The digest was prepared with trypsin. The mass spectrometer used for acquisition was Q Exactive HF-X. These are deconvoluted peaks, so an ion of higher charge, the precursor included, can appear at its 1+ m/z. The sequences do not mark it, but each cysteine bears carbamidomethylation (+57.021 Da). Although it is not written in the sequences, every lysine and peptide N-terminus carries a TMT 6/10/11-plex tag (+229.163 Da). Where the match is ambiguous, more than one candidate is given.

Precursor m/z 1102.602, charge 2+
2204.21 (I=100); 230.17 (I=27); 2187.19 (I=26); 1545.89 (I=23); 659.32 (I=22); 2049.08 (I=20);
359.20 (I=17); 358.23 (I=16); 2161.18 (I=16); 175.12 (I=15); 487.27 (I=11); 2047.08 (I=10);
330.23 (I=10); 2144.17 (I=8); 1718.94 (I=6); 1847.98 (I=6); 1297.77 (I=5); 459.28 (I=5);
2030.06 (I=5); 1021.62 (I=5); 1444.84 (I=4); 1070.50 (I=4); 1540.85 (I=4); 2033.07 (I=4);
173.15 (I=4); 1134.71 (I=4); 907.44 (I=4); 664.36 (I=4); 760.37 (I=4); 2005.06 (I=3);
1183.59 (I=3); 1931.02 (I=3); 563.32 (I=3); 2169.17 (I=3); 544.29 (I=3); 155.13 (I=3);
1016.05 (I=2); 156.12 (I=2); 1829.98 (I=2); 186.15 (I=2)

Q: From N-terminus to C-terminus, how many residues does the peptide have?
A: 15 residues in total.

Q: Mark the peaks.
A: y1 +R at 175.12; y5 at 563.32; y6 +T at 664.36; y7 +K at 1021.62; y8 +I at 1134.71; y9 +Y at 1297.77; y10 +F at 1444.84; y11 +T at 1545.89; b1 +Q at 358.23; b2 +E at 487.27; b3 +G at 544.29; b4 +D at 659.32; b5 +T at 760.37; b6 +F at 907.44; b7 +Y at 1070.50; b8 +I at 1183.59; b9 +K at 1540.85; b12 +TST at 1829.98; b13 +T at 1931.02; a1 at 330.23; a2 at 459.28; p at 2204.21; tag ion at 230.17

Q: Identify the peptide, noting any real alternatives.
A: QEGDTFYIKTSTTVR, probability 0.99

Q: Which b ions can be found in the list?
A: b1, b2, b3, b4, b5, b6, b7, b8, b9, b12 and b13.

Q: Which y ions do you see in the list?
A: y1, y5, y6, y7, y8, y9, y10 and y11.

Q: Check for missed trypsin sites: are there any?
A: missed=1; after K9.